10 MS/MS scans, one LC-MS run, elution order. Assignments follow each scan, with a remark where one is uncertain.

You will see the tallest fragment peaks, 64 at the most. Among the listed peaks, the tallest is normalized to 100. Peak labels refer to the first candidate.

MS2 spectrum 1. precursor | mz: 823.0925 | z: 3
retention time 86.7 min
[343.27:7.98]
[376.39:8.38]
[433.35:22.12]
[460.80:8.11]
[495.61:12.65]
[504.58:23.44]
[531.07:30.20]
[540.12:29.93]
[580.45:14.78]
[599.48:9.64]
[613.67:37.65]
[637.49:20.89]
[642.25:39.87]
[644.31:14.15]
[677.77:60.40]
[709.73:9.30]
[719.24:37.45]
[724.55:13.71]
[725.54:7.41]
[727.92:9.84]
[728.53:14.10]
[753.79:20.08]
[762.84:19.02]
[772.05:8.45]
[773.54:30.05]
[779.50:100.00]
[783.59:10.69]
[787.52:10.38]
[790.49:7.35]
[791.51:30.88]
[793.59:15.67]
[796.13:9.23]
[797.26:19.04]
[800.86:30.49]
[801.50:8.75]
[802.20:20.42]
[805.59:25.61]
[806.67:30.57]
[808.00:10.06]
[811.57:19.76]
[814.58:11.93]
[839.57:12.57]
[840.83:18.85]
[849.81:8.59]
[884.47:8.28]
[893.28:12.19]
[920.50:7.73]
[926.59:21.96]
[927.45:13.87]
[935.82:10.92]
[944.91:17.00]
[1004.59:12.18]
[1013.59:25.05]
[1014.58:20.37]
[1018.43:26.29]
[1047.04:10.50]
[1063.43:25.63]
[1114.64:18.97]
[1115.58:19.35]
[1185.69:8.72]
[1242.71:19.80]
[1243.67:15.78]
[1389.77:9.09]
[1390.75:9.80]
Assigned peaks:
376.39,y1
433.35,y2
580.45,y3
637.49,y4
724.55,y5
839.57,y6
926.59,y7
1013.59,y8
1114.64,y9
1185.69,y10
1242.71,y11
1389.77,y12
1063.43,y19^2
343.27,b1
783.59,b5
920.50,b6
460.80,b6^2
504.58,b7^2
540.12,b8^2
613.67,b9^2
642.25,b10^2
677.77,b11^2
727.92,b12^2
719.24,b12-H2O^2
725.54,y5 isotope
927.45,y7 isotope
1243.67,y11 isotope
1390.75,y12 isotope
Sequence: (+229.16)-LPQQSHSAFGATSSS(+27.99)SGFGK(+229.16) - possible, 45% or (+229.16)-LPQQSHSAFGATSS(+27.99)SSGFGK(+229.16) - unlikely, 35%
The fragments leave the site open.

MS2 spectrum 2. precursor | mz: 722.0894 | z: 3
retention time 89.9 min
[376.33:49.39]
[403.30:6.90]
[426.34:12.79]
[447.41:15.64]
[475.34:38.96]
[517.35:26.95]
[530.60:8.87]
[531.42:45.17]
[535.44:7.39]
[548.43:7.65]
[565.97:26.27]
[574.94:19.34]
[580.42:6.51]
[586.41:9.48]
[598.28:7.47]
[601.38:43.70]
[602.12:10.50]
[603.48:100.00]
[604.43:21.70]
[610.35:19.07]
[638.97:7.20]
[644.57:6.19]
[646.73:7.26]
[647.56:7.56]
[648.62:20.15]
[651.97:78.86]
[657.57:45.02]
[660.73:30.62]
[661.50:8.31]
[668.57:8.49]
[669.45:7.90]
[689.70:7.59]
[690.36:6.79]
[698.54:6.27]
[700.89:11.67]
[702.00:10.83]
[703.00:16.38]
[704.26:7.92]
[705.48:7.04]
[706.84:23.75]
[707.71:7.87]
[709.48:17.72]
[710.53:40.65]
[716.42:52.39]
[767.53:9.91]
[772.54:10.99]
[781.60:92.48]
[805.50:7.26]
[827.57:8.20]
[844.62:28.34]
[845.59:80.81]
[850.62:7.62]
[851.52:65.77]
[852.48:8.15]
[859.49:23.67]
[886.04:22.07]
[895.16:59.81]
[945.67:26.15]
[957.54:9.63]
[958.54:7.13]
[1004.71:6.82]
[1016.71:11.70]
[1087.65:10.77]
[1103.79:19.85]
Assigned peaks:
376.33,y1
475.34,y2
603.48,y3
844.62,y5
945.67,y6
1016.71,y7
1103.79,y8
657.57,y10^2
851.52,b5
426.34,b5^2
531.42,b7^2
574.94,b8^2
610.35,b9^2
660.73,b10^2
781.60,b12^2
845.59,b13^2
895.16,b14^2
586.41,y3-NH3
698.54,y4-H2O
827.57,y5-NH3
648.62,y10-H2O^2
601.38,b9-H2O^2
651.97,b10-H2O^2
772.54,b12-H2O^2
886.04,b14-H2O^2
604.43,y3 isotope
852.48,b5 isotope
Sequence: (+229.16)-LQQS(+27.99)HPLSATQIQVK(+229.16) - likely, 75%

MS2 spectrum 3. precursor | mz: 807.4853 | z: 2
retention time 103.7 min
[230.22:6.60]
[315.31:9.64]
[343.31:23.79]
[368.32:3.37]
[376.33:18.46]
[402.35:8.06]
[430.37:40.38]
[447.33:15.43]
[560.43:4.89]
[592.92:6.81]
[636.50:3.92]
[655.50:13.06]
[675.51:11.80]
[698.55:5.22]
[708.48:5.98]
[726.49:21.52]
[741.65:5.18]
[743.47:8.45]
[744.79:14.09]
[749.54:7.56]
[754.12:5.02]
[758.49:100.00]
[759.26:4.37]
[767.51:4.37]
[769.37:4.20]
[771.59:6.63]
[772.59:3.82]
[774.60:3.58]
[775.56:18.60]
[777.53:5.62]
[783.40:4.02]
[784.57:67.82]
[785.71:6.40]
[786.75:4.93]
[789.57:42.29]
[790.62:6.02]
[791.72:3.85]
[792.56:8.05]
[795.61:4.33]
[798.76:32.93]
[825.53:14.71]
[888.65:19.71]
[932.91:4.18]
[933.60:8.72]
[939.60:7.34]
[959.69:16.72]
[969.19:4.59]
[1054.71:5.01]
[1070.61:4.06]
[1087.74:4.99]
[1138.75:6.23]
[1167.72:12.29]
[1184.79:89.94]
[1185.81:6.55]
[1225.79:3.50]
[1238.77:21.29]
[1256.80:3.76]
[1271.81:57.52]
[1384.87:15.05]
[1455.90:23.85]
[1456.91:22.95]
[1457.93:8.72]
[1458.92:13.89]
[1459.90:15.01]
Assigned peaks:
376.33,y1
447.33,y2
560.43,y3
675.51,y4
789.57,y5
888.65,y6
959.69,y7
1087.74,y8
1184.79,y9
592.92,y9^2
1271.81,y10
636.50,y10^2
343.31,b1
430.37,b2
655.50,b4
726.49,b5
825.53,b6
939.60,b7
1054.71,b8
1167.72,b9
1238.77,b10
771.59,y5-H2O
1070.61,y8-NH3
708.48,b5-H2O
315.31,a1
402.35,a2
698.55,a5
798.76,precursor-H2O^2
790.62,y5 isotope
1185.81,y9 isotope
Sequence: (+229.16)-LSPQAVNS(+27.99)IAK(+229.16) - probable, 90%
Molecular formula: C66[13C]8H126N16[15N]2O21
Share of listed intensity explained: 56%
Cleavages seen: 10 of 10
Protein: Sorcin (SRI, P30626)
Protein's organism: Homo sapiens
Order taken from the database: none

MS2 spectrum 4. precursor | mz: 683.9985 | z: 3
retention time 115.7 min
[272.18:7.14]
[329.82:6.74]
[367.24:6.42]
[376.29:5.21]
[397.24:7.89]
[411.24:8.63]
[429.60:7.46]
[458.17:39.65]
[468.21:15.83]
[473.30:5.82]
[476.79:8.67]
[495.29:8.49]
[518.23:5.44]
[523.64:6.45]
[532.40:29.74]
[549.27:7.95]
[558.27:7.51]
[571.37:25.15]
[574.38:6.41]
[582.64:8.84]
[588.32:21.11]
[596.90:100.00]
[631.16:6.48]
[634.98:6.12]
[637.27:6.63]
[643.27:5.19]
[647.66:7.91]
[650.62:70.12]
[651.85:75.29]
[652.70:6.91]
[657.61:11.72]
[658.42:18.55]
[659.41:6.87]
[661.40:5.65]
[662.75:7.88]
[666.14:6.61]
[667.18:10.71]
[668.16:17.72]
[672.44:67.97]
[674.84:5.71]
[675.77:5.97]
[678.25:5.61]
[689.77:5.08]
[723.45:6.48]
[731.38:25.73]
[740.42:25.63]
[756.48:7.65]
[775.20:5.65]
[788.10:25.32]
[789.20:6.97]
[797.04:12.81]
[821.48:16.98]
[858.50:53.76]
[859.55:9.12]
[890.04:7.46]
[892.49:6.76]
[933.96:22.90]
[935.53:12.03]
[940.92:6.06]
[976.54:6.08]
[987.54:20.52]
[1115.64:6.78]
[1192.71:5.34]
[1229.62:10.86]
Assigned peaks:
272.18,y2
458.17,y3
571.37,y4
672.44,y5
858.50,y6
987.54,y7
1115.64,y8
558.27,y8^2
1229.62,y9
367.24,b1
495.29,b2
658.42,b3
329.82,b3^2
821.48,b4
411.24,b4^2
935.53,b5
468.21,b5^2
532.40,b6^2
1192.71,b7
596.90,b7^2
740.42,b9^2
797.04,b10^2
890.04,b11^2
731.38,b9-H2O^2
788.10,b10-H2O^2
659.41,b3 isotope
859.55,y6 isotope
Sequence: (+229.16)-HQYYNQEWTLWD(-18.01)R - probable, 90%
Molecular formula: C93[13C]4H129N24[15N]O25
Share of listed intensity explained: 58%
Cleavages seen: 11 of 12
Protein: Ubiquitin-like modifier-activating enzyme 1 (UBA1, P22314)
Protein's organism: Homo sapiens
Order taken from the database: D12-R13

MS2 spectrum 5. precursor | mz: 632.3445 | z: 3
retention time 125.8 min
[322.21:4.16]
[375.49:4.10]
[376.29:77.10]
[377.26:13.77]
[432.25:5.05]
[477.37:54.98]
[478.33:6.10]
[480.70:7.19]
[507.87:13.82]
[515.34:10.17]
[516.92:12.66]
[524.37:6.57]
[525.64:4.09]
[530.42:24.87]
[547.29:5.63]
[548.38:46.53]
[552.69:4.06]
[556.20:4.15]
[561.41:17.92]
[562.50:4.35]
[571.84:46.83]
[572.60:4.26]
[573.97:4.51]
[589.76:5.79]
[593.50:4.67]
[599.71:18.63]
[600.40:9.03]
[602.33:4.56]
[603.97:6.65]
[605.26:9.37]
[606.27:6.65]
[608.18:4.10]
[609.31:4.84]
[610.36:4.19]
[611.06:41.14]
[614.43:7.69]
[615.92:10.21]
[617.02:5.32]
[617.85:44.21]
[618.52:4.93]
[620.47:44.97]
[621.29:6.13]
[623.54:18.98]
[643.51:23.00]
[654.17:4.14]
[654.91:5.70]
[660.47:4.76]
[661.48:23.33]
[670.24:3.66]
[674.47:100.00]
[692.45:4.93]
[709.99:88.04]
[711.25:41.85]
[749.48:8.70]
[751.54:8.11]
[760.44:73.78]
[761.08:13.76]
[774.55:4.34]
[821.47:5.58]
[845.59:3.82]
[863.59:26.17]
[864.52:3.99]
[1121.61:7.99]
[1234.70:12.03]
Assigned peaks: nothing assigned
Sequence: unidentified

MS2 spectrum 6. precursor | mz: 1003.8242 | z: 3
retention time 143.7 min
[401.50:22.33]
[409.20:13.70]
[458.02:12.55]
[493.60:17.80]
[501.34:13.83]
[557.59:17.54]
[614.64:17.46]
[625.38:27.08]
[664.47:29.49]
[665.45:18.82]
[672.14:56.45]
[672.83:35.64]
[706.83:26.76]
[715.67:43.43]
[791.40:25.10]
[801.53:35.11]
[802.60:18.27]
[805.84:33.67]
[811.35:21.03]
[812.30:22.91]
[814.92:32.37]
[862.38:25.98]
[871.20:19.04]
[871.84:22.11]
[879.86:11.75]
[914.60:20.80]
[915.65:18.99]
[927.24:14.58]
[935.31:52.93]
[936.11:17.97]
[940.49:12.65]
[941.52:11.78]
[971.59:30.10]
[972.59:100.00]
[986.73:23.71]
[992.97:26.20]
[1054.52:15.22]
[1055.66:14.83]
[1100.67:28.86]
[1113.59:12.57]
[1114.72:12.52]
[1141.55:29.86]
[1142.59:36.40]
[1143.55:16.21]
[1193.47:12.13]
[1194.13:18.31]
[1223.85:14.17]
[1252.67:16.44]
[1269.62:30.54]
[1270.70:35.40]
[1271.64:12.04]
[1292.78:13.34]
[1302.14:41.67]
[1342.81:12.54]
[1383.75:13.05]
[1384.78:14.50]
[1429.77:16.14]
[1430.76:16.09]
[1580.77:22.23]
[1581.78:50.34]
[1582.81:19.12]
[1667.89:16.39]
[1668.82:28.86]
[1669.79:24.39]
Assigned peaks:
409.20,y3
625.38,y5
811.35,y6
940.49,y7
1054.52,y8
1141.55,y9
1269.62,y10
1580.77,y13
1667.89,y14
501.34,b3
664.47,b4
801.53,b5
401.50,b5^2
914.60,b6
458.02,b6^2
493.60,b7^2
1113.59,b8
557.59,b8^2
614.64,b9^2
1342.81,b10
672.14,b10^2
1429.77,b11
715.67,b11^2
871.20,b14^2
935.31,b15^2
1193.47,b19^2
802.60,b5 isotope
1430.76,b11 isotope
Sequence: (+229.16)-SALYHIAQNDSPTLQSNEWTDSFR - confident, 99%
Molecular formula: C129[13C]4H198N35[15N]O44
Share of listed intensity explained: 41%
Cleavages seen: 16 of 23
Protein: Serine/threonine-protein kinase TAO3 (TAOK3, Q9H2K8)
Protein's organism: Homo sapiens
Peptide ends: one end was not made by the enzyme
Order taken from the database: S1-L3, P12-L14, T20-D21, S22-R24

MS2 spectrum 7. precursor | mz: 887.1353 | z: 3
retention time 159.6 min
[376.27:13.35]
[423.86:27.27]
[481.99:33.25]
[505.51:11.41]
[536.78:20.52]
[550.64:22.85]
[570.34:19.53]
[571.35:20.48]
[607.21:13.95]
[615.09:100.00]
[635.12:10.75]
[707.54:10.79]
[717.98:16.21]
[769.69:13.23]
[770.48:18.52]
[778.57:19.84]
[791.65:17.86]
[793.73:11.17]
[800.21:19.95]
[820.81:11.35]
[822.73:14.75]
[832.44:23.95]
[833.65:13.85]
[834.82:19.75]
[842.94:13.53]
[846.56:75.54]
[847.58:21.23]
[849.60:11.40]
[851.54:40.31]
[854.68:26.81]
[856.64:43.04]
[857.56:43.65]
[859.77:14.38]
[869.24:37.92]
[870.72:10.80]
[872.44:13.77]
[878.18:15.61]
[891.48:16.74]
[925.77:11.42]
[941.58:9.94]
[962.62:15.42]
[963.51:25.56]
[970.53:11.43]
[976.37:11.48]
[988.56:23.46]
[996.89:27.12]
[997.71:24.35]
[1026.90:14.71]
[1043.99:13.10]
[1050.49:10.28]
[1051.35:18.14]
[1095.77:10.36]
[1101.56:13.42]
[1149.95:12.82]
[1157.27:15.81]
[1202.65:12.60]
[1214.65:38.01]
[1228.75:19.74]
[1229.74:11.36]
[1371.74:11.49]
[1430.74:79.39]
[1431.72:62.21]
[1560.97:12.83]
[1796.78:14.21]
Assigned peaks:
607.21,y5
791.65,y7
849.60,y15^2
941.58,y17^2
570.34,b3
707.54,b4
778.57,b5
962.62,b7
481.99,b7^2
550.64,b8^2
1228.75,b9
615.09,b9^2
770.48,b12^2
834.82,b13^2
970.53,b16^2
1214.65,b20^2
891.48,b6 or b14^2
1157.27,b19^2 or y21-H2O^2
1229.74,b9 isotope
Sequence: (+229.16)-VLQHALAHEPVN(+0.98)ELSALMEDGR - probable, 85%
Molecular formula: C112[13C]4H188N31[15N]O37S
Share of listed intensity explained: 30%
Cleavages seen: 12 of 21
Protein: Tetratricopeptide repeat protein 21B (TTC21B, Q7Z4L5)
Protein's organism: Homo sapiens
Order taken from the database: V1-Q3, L6-A7, P10-N12, L14-S15, M18-D20, G21-R22

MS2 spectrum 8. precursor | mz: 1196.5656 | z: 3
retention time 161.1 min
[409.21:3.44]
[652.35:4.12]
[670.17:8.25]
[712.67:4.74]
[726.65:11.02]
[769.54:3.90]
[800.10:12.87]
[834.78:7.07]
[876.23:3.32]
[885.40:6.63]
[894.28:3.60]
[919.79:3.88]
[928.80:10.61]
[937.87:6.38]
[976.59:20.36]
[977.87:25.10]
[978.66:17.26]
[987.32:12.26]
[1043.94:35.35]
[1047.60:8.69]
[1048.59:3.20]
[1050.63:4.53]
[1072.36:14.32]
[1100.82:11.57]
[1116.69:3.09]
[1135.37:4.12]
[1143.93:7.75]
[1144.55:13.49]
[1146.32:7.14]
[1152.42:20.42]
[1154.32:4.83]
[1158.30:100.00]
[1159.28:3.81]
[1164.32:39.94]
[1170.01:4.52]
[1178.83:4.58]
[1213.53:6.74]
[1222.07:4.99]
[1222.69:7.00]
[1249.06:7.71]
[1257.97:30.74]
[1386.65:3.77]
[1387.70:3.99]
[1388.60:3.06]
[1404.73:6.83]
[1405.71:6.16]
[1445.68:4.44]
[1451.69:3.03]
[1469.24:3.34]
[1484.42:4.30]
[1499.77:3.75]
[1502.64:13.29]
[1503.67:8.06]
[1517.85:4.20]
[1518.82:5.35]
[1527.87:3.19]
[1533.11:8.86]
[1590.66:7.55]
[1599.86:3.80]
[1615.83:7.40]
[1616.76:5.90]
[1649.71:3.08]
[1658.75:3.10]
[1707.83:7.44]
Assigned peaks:
409.21,y3
652.35,y5
976.59,y8
1047.60,y9
1445.68,y13
1502.64,y14
1154.32,y22^2
769.54,b5
1050.63,b8
670.17,b11^2
1451.69,b12
726.65,b12^2
800.10,b13^2
987.32,b17^2
1043.94,b18^2
1072.36,b19^2
1100.82,b20^2
1144.55,b21^2
1533.11,b28^2
1404.73,y14-H3PO4
1517.85,y15-H3PO4
928.80,b16-H2O^2
1222.07,b23-H3PO4^2
1257.97,b24-H3PO4^2
1164.32,precursor-H3PO4^3
1048.59,y9 isotope
1405.71,y14-H3PO4 isotope
1503.67,y14 isotope
Sequence: (+229.16)-QNPTVGSHC(+57.02)AGLFSTSVLGGSSS(+79.97)APNLQDYAR - possible, 60% or (+229.16)-QNPTVGSHC(+57.02)AGLFSTSVLGGSS(+79.97)SAPNLQDYAR - unlikely, 30% or (+229.16)-QNPTVGSHC(+57.02)AGLFSTSVLGGS(+79.97)SSAPNLQDYAR - unlikely, 10%
The fragments leave the site open.
Protein: Inositol hexakisphosphate and diphosphoinositol-pentakisphosphate kinase 2 (PPIP5K2, O43314)
Protein's organism: Homo sapiens

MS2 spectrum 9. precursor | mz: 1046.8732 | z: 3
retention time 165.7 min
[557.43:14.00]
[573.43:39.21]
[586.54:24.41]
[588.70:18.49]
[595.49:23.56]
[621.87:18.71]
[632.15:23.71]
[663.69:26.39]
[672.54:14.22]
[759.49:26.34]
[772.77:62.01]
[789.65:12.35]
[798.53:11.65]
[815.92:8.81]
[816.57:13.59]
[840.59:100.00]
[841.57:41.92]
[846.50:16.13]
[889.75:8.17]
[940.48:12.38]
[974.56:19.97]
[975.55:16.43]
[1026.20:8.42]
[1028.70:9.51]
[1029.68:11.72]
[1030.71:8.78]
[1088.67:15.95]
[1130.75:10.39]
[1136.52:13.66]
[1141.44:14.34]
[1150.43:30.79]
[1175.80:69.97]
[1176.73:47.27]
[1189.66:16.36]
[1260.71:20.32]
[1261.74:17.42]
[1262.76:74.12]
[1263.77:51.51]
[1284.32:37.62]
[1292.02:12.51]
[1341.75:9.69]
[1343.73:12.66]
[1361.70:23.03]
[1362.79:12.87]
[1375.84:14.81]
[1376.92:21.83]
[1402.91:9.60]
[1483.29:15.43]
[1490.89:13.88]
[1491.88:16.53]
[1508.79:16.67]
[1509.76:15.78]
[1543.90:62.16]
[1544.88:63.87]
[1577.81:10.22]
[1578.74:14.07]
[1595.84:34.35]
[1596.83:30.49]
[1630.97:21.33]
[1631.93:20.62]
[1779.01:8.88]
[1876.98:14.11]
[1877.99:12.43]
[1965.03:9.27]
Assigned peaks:
557.43,y5
840.59,y8
1175.80,y11
588.70,y11^2
1262.76,y12
632.15,y12^2
1375.84,y13
1543.90,y15
772.77,y15^2
1630.97,y16
815.92,y16^2
889.75,y17^2
940.48,y18^2
1026.20,y20^2
573.43,b3
759.49,b4
846.50,b5
974.56,b6
1088.67,b7
1189.66,b8
595.49,b8^2
1260.71,b9
1361.70,b10
1508.79,b11
1595.84,b12
1876.98,b15
1150.43,b19^2
1292.02,b22^2
1376.92,b24^2
1343.73,b10-H2O
1577.81,b12-H2O
1578.74,b12-NH3
841.57,y8 isotope
1176.73,y11 isotope
1261.74,b9 isotope
1263.77,y12 isotope
1362.79,b10 isotope
1509.76,b11 isotope
1544.88,y15 isotope
1596.83,b12 isotope
1631.93,y16 isotope
1877.99,b15 isotope
Sequence: (+229.16)-EVDWSQNTATFSPAISPTHPGEGLVLR - confident, 99%
Molecular formula: C137[13C]4H217N36[15N]O44
Share of listed intensity explained: 78%
Cleavages seen: 16 of 26
Protein: Glucosamine 6-phosphate N-acetyltransferase (GNPNAT1, Q96EK6)
Protein's organism: Homo sapiens
Order taken from the database: E1-D3, P13-A14, P17-H19, P20-E22, G23-L24, V25-R27

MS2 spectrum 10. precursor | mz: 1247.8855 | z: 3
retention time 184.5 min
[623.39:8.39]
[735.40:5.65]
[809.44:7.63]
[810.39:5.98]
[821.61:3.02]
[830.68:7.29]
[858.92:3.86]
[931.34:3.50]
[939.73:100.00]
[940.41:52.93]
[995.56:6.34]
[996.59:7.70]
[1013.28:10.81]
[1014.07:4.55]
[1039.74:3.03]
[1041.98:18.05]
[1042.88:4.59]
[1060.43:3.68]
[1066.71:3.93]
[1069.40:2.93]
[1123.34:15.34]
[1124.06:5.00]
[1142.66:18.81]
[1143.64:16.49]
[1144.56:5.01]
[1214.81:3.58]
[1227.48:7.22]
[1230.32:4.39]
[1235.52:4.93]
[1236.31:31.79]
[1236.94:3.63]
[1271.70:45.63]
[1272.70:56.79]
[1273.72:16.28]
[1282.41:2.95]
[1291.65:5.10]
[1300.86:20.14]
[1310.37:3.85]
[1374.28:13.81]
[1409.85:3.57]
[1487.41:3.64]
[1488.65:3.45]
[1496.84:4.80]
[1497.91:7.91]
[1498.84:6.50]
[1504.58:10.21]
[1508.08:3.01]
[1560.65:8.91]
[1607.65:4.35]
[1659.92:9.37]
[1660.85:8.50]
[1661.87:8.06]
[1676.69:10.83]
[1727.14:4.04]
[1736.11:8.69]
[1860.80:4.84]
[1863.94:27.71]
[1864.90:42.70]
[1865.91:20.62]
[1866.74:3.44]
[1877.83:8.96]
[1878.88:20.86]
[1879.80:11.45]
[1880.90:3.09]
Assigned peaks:
623.39,y5
809.44,y7
1877.83,y16
939.73,y16^2
1013.28,y17^2
1123.34,y19^2
1235.52,y21^2
1560.65,y26^2
995.56,b6
1142.66,b7
1271.70,b8
1496.84,b10
1659.92,b11
1863.94,b13
1860.80,y16-NH3
1143.64,b7 isotope
1660.85,b11 isotope
Sequence: (+229.16)-IYDNPYFEPQYGFPPEEDEDEQGESYTPR as its M+1 isotope - probable, 90%
Molecular formula: C166[13C]4H231N36[15N]O59
Share of listed intensity explained: 39%
Cleavages seen: 10 of 28
Protein: MAP kinase-activating death domain protein (MADD, Q8WXG6)
Protein's organism: Homo sapiens
Order taken from the database: I1-D3, N4-Y6, P9-Q10, P14-Q22, G23-E24, S25-R29

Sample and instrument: Sampled organism(s): Homo sapiens. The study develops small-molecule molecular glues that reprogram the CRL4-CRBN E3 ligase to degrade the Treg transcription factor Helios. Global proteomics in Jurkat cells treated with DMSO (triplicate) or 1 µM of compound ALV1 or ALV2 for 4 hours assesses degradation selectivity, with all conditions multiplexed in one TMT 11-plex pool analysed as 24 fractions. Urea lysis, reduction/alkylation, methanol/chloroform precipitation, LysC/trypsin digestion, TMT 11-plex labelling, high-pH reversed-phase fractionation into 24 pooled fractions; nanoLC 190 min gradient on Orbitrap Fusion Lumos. Conditions of this sample: run type: fraction series; strain: Jurkat; material: cells; health: T-cell acute lymphoblastic leukemia cell line; time: 4 hours; tmt channels: vehicle (DMSO) x3, ALV1 1 µM, ALV2 1 µM; fraction: 12. Protease used: trypsin. Setup: Orbitrap Fusion Lumos, CID. Low-resolution MS/MS; allow 0.5 m/z on fragment masses.